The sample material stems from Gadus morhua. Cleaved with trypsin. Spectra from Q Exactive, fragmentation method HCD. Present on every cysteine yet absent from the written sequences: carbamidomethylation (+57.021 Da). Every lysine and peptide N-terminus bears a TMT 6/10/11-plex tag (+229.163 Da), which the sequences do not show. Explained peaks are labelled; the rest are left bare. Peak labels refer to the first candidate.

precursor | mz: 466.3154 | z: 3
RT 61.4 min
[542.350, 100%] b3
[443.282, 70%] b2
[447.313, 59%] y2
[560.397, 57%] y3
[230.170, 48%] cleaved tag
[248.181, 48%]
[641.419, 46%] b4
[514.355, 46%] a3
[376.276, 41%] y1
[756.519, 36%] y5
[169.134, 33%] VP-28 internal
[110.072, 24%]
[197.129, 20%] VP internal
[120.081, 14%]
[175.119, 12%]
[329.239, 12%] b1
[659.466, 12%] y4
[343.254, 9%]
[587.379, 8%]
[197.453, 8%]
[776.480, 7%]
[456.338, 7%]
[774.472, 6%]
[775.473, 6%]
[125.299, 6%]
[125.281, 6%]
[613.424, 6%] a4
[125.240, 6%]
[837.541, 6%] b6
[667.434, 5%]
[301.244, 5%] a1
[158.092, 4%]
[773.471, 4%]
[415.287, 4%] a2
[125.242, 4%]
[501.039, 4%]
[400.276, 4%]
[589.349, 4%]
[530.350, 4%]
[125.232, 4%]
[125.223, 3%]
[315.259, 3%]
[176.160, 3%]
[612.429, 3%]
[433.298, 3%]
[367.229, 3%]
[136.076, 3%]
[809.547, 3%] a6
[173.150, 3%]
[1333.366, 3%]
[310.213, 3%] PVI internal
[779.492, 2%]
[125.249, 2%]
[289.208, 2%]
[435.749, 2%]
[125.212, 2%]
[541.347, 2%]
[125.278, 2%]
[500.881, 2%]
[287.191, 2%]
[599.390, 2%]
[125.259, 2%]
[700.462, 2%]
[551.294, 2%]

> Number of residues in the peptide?
Residues: 9.

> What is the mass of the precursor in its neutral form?
In daltons, 1395.924, from (m/z − 1.00728) × 3.

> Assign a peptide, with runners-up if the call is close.
VNVVPVIAK, confident, 99%

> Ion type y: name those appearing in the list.
y1, y2, y3, y4 and y5.

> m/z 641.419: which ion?
At m/z 641.419 the ion is b4, which denotes the first 4 residues (VNVV), charge 1+.

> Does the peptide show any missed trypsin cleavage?
None present.

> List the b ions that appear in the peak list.
b1, b2, b3, b4 and b6.